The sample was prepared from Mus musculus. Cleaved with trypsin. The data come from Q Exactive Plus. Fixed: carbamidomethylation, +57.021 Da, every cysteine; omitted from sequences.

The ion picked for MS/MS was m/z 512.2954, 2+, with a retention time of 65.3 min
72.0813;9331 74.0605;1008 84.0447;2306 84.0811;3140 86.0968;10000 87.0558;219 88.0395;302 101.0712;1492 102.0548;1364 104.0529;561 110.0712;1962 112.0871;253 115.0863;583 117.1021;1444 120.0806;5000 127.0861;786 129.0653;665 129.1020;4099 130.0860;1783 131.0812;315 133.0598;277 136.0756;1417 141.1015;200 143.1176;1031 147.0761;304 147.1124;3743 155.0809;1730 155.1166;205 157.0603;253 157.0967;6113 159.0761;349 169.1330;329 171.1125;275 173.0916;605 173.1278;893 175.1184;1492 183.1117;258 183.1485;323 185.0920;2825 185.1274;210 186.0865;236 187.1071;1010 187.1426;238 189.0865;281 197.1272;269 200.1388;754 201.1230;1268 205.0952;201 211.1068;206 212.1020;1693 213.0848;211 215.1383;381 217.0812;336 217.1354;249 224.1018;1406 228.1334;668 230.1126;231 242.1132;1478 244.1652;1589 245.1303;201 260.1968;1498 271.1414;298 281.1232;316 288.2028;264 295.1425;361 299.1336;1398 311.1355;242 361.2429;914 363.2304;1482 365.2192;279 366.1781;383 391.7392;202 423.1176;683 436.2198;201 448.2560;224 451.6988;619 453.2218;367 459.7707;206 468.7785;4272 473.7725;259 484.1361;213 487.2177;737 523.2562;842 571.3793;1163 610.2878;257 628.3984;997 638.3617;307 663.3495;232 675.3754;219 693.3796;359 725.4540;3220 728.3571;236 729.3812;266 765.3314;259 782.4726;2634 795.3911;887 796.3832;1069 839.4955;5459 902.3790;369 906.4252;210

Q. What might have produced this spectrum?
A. {"SPGGPGPLTLK": 0.99}

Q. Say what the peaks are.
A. [(74.0605, "Imm-T"), (84.0811, "Imm-K-NH3"), (86.0968, "Imm-L/I"), (127.0861, "PG-CO internal"), (129.1020, "y1-H2O"), (130.0860, "y1-NH3"), (147.1124, "y1"), (155.0809, "PG internal"), (157.0967, "a2"), (185.0920, "b2"), (187.1426, "LT-CO internal"), (197.1272, "LT-H2O internal"), (212.1020, "PGG internal"), (215.1383, "LT internal"), (224.1018, "b3-H2O"), (242.1132, "b3"), (260.1968, "y2"), (271.1414, "a4"), (281.1232, "b4-H2O"), (299.1336, "b4"), (361.2429, "y3"), (363.2304, "y7²⁺"), (365.2192, "PGPL internal"), (366.1781, "PGGPG internal"), (391.7392, "y8²⁺"), (459.7707, "y10-H2O²⁺"), (468.7785, "y10²⁺"), (571.3793, "y5"), (628.3984, "y6"), (663.3495, "b8"), (725.4540, "y7"), (782.4726, "y8"), (839.4955, "y9")]

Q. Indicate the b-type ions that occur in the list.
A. b2, b3, b4 and b8.

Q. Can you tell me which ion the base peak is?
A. The m/z 86.0968 peak is Imm-L/I, meaning the immonium ion of leucine or isoleucine.